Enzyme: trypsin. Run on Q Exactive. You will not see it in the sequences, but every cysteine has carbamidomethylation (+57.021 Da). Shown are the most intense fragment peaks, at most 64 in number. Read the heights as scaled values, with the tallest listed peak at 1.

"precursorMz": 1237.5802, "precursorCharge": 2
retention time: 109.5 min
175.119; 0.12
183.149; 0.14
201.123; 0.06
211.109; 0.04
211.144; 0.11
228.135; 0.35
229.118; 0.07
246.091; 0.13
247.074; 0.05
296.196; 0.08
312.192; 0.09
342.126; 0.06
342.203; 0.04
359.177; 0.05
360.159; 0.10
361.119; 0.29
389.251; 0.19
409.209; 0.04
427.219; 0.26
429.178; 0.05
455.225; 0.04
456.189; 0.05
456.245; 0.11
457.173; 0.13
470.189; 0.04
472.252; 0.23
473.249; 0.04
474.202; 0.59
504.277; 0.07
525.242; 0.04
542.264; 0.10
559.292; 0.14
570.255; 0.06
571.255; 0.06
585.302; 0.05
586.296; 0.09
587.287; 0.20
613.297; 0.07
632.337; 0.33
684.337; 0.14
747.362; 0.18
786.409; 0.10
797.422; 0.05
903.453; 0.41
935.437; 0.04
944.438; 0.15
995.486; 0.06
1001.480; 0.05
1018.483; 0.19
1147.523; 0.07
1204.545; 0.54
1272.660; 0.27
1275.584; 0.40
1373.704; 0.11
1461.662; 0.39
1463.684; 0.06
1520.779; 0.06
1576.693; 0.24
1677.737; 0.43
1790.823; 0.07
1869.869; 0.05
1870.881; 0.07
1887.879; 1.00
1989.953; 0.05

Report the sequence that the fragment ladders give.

Charge 2+ and m/z 1237.5802 put the neutral mass of the precursor at 2473.146 Da.

y-ion ladder, read starting at the C-terminus, from H2O plus a proton (19.018):
y1 175.119: +156.101 = R
y3 389.251: +214.132 = a gap, perhaps L/I + T
y4 504.277: +115.026 = D
y5 632.337: +128.060 = Q
y6 747.362: +115.025 = D
y(n) 903.453: +156.091 = a gap, perhaps R, or G + V
y(n) 1018.483: +115.030 = D
y(n) 1147.523: +129.040 = E
y(n) 1204.545: +57.022 = G
y(n) 1275.584: +71.039 = A
y(n) 1461.662: +186.078 = W
y(n) 1576.693: +115.031 = D
y(n) 1677.737: +101.044 = T
y(n) 1790.823: +113.086 = L/I
y(n) 1887.879: +97.056 = P
End of the y ladder to MH+: 586.27 = a gap, not read here

b series (read from the N-terminus; start 1.007, a proton):
b2 228.135: +227.128 = a gap, perhaps A + R, or L/I + N, or Q + V
b3 359.177: +131.042 = M
b4 474.202: +115.025 = D
b5 587.287: +113.085 = L/I
b6 684.337: +97.050 = P
b7 797.422: +113.085 = L/I

Partial sequence: {227.128}MDLPLTDWAGED{156.091}DQD{214.132}R. Read L as L or I.

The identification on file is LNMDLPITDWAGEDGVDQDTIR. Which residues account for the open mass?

227.128: LN, 227.127 by calculation
156.091: GV, 156.090 by calculation
214.132: TI, 214.132 by calculation
Peptide mass: 2473.143 Da (calculated).

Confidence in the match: 0.99
Assignments:
1887.879: y17
474.202: b4
1204.545: y11
1677.737: y15
903.453: y8
1275.584: y12
1461.662: y13
228.135: b2
632.337: y5
361.119: int. NMD
427.219: int. PITD
1576.693: y14
587.287: b5
389.251: y3
1018.483: y9
747.362: y6
944.438: y17^2
559.292: a5
183.149: int. LP-28
684.337: b6
246.091: int. NM
457.173: b4-17
175.119: y1
211.144: int. LP
360.159: int. MDL
312.192: int. PIT
1790.823: y16
1147.523: y10
504.277: y4
613.297: int. PITDW
229.118: int. DL
1870.881: y17-18 M+1
995.486: b9-18
570.255: b5-17
247.074: int. MD
797.422: b7
1869.869: y17-18
359.177: b3
456.189: b4-18
211.109: b2-17
935.437: y17-18^2
Probably mixed in: ISIGDPEDQFTPEFLSLNPNNK (2+), giving b2 201.123, y4 472.252, y5 586.296, y7 786.409, y11 1272.660, y12 1373.704, y13 1520.779, y17 1989.953